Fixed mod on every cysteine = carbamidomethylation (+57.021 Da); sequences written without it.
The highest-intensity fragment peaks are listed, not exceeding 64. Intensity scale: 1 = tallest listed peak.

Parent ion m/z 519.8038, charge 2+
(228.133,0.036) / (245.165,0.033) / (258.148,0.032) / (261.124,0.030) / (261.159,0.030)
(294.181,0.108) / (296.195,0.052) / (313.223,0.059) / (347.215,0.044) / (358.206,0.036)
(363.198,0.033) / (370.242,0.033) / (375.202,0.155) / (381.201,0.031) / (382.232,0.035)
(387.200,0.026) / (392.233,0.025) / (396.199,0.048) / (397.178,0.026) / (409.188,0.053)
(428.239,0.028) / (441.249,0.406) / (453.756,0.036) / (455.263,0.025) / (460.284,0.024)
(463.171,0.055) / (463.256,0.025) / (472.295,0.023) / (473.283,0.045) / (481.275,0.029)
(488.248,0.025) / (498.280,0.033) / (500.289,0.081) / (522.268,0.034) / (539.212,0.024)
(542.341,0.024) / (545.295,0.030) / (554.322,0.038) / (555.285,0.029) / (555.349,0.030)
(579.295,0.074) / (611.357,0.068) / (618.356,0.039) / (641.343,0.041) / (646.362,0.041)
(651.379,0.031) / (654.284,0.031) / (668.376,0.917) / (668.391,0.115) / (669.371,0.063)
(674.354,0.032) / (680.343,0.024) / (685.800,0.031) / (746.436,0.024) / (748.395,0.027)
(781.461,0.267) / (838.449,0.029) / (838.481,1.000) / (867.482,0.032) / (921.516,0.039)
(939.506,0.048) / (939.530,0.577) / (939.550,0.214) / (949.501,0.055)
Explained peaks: internal GIG (228.13), b3 (258.15), internal IF (261.16), y2 (294.18), internal GGIF (375.20), y3 (441.25), y5 (611.36), y6 (668.38), y7 (781.46), y8 (838.48), y9-18 (921.52), y9 (939.53)
Best candidate: VTGIGGIFFK
Match probability: 99%
Modifications: none
Error: +2.0 ppm
Residues whose order the peaks leave open: G6-I7, F9-K10

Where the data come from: Derived from Chryseobacterium nematophagum. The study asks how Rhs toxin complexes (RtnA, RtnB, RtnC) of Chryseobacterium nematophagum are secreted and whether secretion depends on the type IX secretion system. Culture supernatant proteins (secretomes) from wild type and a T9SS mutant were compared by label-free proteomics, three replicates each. Protease used: trypsin. Source instrument: timsTOF HT.